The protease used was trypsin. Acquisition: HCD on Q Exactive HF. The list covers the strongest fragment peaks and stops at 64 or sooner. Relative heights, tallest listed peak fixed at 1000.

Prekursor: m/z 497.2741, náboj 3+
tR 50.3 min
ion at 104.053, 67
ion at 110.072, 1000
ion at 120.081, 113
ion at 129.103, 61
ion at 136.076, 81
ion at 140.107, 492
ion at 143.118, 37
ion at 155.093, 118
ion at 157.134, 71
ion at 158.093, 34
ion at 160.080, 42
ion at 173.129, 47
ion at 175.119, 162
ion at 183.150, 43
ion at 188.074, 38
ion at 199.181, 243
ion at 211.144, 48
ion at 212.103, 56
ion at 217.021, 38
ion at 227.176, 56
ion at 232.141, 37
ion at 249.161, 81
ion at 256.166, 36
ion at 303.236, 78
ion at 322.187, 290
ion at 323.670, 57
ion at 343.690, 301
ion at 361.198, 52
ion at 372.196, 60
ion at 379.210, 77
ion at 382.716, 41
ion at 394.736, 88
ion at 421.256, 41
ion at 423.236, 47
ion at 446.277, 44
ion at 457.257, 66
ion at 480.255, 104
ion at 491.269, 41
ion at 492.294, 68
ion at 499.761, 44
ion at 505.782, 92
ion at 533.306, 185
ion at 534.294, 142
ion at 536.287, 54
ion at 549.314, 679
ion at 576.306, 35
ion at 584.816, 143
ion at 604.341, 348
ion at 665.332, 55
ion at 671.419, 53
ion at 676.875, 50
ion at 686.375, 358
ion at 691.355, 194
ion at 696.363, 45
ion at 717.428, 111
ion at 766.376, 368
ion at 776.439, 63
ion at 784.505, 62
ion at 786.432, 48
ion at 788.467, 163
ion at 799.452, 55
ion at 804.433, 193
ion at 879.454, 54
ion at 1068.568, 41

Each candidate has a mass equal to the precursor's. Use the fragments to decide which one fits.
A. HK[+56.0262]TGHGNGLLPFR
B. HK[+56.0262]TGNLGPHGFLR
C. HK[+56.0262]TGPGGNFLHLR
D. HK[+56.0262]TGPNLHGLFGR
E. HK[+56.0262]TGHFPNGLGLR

It is D, HK[+56.0262]TGPNLHGLFGR.

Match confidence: highly likely, 90%
Fragment assignments:
- imm H, 110.072
- y5, 549.314
- y6, 686.375
- y6^2, 343.690
- b2, 322.187
- b6, 691.355
- b7, 804.433
- y1, 175.119
- y11^2, 584.816
- y10^2, 534.294
- imm F, 120.081
- b4, 480.255
- y9^2, 505.782
- y3, 379.210
- y4, 492.294
- y8^2, 457.257
- a7, 776.439
- int. PN, 212.103
- y7, 799.452
- y3-18, 361.198
- y12^2, 676.875
- b7-18, 786.432
- b3, 423.236
- b9^2, 499.761
- int. LHGL, 421.256
- precursor-18^3, 491.269
- y2, 232.141
- y11-17^2, 576.306
- y1-17, 158.093